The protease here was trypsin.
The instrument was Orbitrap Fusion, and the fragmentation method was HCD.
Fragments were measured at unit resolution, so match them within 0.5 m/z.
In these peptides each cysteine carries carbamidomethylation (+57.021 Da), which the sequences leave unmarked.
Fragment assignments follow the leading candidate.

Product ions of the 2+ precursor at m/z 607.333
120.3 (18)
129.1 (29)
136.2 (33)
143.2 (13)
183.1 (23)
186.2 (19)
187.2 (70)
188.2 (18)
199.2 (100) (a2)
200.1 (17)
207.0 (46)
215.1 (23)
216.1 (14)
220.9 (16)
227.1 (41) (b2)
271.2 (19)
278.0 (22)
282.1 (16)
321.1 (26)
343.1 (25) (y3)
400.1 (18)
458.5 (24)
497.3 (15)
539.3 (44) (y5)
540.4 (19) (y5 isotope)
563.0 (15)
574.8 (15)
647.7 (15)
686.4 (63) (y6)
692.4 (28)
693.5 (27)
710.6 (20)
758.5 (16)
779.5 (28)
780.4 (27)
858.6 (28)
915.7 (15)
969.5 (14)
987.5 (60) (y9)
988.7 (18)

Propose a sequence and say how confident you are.
1. IIEGDFPVPAR	99%

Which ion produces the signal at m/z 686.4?
The peak at m/z 686.4 is assigned to y6, which represents the last 6 residues (FPVPAR), charge 1+.

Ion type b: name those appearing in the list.
b2.

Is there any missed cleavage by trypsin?
No.